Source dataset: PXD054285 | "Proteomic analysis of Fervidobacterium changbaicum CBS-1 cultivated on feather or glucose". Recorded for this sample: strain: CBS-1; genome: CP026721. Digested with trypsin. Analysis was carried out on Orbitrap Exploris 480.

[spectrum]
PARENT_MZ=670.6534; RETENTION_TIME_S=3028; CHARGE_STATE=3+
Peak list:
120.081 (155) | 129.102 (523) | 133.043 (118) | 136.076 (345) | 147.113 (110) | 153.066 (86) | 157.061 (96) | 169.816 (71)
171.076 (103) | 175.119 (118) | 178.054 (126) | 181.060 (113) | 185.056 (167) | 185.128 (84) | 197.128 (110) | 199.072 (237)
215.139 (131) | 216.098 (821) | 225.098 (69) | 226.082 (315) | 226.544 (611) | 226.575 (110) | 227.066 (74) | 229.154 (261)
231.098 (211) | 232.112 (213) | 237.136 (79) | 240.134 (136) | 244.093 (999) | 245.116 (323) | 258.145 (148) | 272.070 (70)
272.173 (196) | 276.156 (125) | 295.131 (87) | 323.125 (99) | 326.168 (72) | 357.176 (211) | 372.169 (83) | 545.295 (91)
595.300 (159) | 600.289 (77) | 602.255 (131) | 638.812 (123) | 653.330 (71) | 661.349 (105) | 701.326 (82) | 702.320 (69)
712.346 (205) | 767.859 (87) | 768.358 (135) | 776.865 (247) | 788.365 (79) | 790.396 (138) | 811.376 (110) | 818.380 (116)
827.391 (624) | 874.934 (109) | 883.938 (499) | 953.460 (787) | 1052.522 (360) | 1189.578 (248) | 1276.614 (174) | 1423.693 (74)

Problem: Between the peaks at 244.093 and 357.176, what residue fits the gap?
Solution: Observed difference: 113.083. Matching residue: leucine or isoleucine (L/I). Residue mass: 113.084.

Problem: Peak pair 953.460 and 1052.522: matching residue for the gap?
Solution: Here the gap is 99.062, a match for valine (V) with its residue mass of 99.068.

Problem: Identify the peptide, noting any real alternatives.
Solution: NELTEFSHVYEEQKEK, probability 99%

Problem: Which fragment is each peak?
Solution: immonium F at 120.081, y(1)-H2O at 129.102, immonium Y at 136.076, y(1) at 147.113, internal-LT-H2O at 197.128, internal-LT at 215.139, a(2) at 216.098, internal-SH at 225.098, b(2)-H2O at 226.082, b(2)-NH3 at 227.066, internal-TE at 231.098, internal-HV at 237.136, b(2) at 244.093, y(2)-H2O at 258.145, y(2) at 276.156, b(3) at 357.176, internal-FSH at 372.169, y(9)^2 at 595.300, y(10)^2 at 638.812, y(5) at 661.349, y(11)^2 at 712.346, y(12)-H2O^2 at 767.859, y(12)-NH3^2 at 768.358, y(12)^2 at 776.865, y(6) at 790.396, y(13)-H2O^2 at 818.380, y(13)^2 at 827.391, y(14)-H2O^2 at 874.934, y(14)^2 at 883.938, y(7) at 953.460, y(8) at 1052.522, y(9) at 1189.578, y(10) at 1276.614, y(11) at 1423.693